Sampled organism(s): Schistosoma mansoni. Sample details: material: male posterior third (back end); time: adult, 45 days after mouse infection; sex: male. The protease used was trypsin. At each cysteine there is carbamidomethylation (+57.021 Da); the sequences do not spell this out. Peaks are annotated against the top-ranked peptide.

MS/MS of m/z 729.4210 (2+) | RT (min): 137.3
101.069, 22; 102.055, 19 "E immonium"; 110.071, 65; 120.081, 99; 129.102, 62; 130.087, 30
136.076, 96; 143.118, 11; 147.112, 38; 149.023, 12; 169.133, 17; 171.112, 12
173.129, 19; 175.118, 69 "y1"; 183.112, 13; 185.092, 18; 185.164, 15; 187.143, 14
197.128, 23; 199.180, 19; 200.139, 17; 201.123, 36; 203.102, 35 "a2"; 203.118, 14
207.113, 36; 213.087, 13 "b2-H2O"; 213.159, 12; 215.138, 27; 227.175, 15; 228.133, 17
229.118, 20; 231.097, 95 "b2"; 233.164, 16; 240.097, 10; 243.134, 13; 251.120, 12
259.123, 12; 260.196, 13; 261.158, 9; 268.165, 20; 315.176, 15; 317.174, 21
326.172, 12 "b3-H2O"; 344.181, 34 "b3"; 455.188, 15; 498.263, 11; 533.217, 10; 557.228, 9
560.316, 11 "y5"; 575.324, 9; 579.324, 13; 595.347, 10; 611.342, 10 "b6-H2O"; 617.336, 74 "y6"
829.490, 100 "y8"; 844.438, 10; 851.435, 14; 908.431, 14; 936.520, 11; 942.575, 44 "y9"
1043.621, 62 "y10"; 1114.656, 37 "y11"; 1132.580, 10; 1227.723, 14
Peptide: TELATLVLGNASLR
Match probability: 0.99
Modified residues: none | Chemical formula: C63H112N18O21 | Calculated monoisotopic mass: 1456.8249 Da | Precursor mass error: +1.7 ppm | Intensity explained: 37% | Backbone bonds with an ion: 8 of 13 | Protein match: Putative cop9 signalosome complex subunit (A0A3Q0KN54) | Taxon: Schistosoma mansoni | Neutral mass: 1456.827 Da | Residues whose order the peaks leave open: T1-E2, V7-L8, N10-L13